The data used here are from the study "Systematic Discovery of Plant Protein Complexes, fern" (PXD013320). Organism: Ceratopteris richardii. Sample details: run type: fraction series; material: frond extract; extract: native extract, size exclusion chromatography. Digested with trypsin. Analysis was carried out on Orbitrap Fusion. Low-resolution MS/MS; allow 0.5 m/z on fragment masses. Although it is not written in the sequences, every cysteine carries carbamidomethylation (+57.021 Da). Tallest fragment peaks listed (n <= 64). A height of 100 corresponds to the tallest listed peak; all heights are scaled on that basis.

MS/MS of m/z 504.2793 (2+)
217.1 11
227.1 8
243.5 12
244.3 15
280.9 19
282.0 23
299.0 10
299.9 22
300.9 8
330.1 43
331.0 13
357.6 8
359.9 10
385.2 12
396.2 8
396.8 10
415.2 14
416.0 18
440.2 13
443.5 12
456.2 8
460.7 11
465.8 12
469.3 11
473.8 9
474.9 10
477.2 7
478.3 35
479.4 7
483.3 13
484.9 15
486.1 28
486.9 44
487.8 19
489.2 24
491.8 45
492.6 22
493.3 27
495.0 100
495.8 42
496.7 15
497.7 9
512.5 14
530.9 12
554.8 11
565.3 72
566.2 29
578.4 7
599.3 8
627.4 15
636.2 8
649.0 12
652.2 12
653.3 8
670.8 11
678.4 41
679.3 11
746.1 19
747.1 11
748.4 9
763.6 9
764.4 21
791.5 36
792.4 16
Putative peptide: SELLSPHPK
Confidence in the match: high
Formula: C45H74N12O14; Monoisotopic mass: 1006.5447 Da; Error: -0.7 ppm; Bonds covered: 6 of 8; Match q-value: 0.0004; Neutral mass: 1006.544 Da; Residues the ladder does not order: S1-E2, P8-K9
Fragment assignments:
m/z 244.3: y2
m/z 478.3: y4
m/z 565.3: y5
m/z 678.4: y6
m/z 791.5: y7
m/z 217.1: b2
m/z 330.1: b3
m/z 627.4: b6
m/z 764.4: b7
m/z 227.1: y2-NH3
m/z 599.3: a6
m/z 495.0: precursor-H2O(2+)
m/z 479.4: y4+i
m/z 566.2: y5+i
m/z 679.3: y6+i
m/z 792.4: y7+i